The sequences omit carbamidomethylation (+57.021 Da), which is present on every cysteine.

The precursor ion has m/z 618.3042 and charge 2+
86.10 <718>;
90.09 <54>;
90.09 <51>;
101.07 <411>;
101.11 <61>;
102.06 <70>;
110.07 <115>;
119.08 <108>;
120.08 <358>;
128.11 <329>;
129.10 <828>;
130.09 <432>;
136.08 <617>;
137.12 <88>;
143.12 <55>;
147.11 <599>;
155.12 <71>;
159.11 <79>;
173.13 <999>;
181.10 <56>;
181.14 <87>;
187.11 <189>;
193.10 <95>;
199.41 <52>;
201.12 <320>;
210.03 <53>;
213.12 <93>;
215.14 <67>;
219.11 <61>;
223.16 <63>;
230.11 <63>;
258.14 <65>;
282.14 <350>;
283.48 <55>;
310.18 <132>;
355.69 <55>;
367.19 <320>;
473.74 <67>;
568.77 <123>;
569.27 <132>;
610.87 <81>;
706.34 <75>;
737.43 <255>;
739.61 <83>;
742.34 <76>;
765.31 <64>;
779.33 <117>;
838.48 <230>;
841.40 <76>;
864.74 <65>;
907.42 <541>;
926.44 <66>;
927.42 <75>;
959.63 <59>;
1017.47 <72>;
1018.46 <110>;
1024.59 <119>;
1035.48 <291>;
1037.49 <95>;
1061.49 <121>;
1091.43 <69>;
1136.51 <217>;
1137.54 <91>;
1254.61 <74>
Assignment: VTQMM(ox)RYYK [low, 55%]; or VTQM(ox)MRYYK [very low, 35%]
Measured neutral mass: 1234.594 Da
Fragment annotation (top candidate):
- 101.07: Imm-Q
- 101.11: Imm-K
- 129.10: y1-H2O
- 130.09: y1-NH3
- 136.08: Imm-Y
- 147.11: y1
- 173.13: a2
- 201.12: b2
- 310.18: y2
- 568.77: y8++
- 569.27: y8++ M+1
- 907.42: y6
- 926.44: b7
- 1018.46: y7-NH3
- 1035.48: y7
- 1136.51: y8

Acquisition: Sample from Homo sapiens. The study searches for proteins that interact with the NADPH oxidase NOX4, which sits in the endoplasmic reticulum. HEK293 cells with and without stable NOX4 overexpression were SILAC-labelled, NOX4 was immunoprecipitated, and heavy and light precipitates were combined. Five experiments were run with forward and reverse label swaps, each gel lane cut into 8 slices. Sample details: strain: HEK293; material: NOX4 co-immunoprecipitate from cell lysate; treatment: bait: anti-NOX4 antibody; mixed: NOX4 overexpressing versus control HEK293 cells; fraction: gel slice 05. Fragmentation: HCD.